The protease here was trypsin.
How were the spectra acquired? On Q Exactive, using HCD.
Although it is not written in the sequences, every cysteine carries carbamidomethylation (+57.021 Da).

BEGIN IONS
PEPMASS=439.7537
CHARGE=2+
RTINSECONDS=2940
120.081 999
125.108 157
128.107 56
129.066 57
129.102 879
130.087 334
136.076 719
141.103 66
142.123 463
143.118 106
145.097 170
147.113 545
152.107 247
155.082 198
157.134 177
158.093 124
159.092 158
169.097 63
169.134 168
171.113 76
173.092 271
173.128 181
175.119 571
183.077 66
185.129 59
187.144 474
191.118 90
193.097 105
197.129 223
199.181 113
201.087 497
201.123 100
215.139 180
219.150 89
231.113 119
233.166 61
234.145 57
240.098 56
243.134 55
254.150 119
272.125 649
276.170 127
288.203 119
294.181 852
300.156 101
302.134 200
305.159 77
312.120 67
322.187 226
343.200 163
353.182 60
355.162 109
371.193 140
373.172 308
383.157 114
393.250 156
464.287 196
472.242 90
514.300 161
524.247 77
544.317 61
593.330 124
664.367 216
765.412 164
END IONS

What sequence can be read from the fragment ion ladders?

With m/z 439.7537 and charge 2+, the precursor has a neutral mass of 877.493 Da.

With water plus a proton (19.018) as the starting point, the y ladder from the C-terminus reads:
y1 147.113: +128.095 = K
y2 294.181: +147.068 = F
y3 393.250: +99.069 = V
y4 464.287: +71.037 = A
y5 593.330: +129.043 = E
y6 664.367: +71.037 = A
y7 765.412: +101.045 = T
Difference between MH+ and the last y ion: 113.09 = L/I

Peptide matched to the spectrum: LTAEAVFK, computed mass 877.491 Da. Caveat: nothing in these steps tells L from I.

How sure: very strong
What each peak is: 147.113 [y1]; 294.181 [y2]; 393.250 [y3]; 464.287 [y4]; 593.330 [y5]; 664.367 [y6]; 765.412 [y7]; 215.139 [b2]; 129.102 [y1-18]; 130.087 [y1-17]; 276.170 [y2-18]; 197.129 [b2-18]; 187.144 [a2]; 272.125 [int AEA]; 300.156 [int EAV]; 302.134 [int TAE]; 371.193 [int AEAV]; 373.172 [int TAEA]; 120.081 [Imm-F]